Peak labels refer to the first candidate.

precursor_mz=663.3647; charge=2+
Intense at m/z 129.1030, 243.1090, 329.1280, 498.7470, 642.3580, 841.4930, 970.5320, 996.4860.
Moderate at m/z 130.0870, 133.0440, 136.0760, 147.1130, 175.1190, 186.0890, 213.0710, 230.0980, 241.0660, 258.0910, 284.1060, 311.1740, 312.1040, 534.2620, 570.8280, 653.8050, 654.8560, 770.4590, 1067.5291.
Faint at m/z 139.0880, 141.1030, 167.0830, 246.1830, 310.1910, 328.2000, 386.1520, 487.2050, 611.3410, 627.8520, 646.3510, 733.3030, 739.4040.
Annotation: 175.1190 is y1; 642.3580 is y5; 770.4590 is y6; 841.4930 is y7; 970.5320 is y8; 570.8280 is y10²⁺; 627.8520 is y11²⁺; 186.0890 is b2; 243.1090 is b3; 654.8560 is p-NH3²⁺
Peptide: ANGLEAKPEQIR - 0.99
Mods: none
Elemental formula: C56H96N18O19
Mass error: +3.7 ppm
Explained intensity: 35%
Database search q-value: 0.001
Stretches of unproven order: P8-I11

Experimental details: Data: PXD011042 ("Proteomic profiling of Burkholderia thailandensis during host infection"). Species in the dataset: Homo sapiens and Burkholderia thailandensis. The study applies BONCAT labelling (azidonorleucine incorporated through an engineered methionyl-tRNA synthetase, then biotin click chemistry and streptavidin enrichment) to Burkholderia thailandensis. It profiles the bacterial proteome during infection of A549 human lung epithelial cells and compares it with bacterial monoculture in LB. Input lysates and enriched eluates were analysed, with three biological replicates per condition for the quantitative comparison. Sample details: extract: total lysate (input); fraction: gel band 10. Protease used: trypsin. The measurements were made on Q Exactive.